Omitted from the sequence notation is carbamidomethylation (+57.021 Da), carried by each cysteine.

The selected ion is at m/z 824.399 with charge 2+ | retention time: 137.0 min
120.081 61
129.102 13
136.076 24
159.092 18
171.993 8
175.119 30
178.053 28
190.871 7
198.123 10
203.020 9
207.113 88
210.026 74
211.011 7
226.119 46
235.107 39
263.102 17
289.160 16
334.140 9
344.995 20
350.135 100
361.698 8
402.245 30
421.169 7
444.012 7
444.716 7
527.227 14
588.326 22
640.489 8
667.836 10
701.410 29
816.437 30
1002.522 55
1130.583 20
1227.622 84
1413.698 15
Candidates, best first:
1. SFDAPQWDLWLNR - secure
Modified residues: none
Chemical formula: C77H106N20O21
Calculated monoisotopic mass: 1646.7841 Da
Matched intensity: 76%
Bonds covered: 11 of 12
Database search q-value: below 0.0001
Source protein: Chromosome passenger complex (CPC) protein INCENP N terminal (LtaPh_3539500, A0A640KUY9)
Precursor neutral mass: 1646.783 Da
Order not fixed by the main ion series: S1-F2
Fragment assignments: Imm-F = 120.081, Imm-W = 159.092, y1 = 175.119, int PQ-CO = 198.123, a2 = 207.113, int PQ = 226.119, b2 = 235.107, int FD = 263.102, y2 = 289.160, int FDA = 334.140, b3 = 350.135, y3 = 402.245, b4 = 421.169, int PQWD = 527.227, y4 = 588.326, y5 = 701.410, y6 = 816.437, y7 = 1002.522, y8 = 1130.583, y9 = 1227.622, y11 = 1413.698

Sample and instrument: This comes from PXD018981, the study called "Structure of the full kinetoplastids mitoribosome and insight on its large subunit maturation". Species listed for the study: Leishmania tarentolae and Trypanosoma cruzi cruzi. Digestion protease: trypsin. Fragment spectra were generated by HCD and measured on Q Exactive.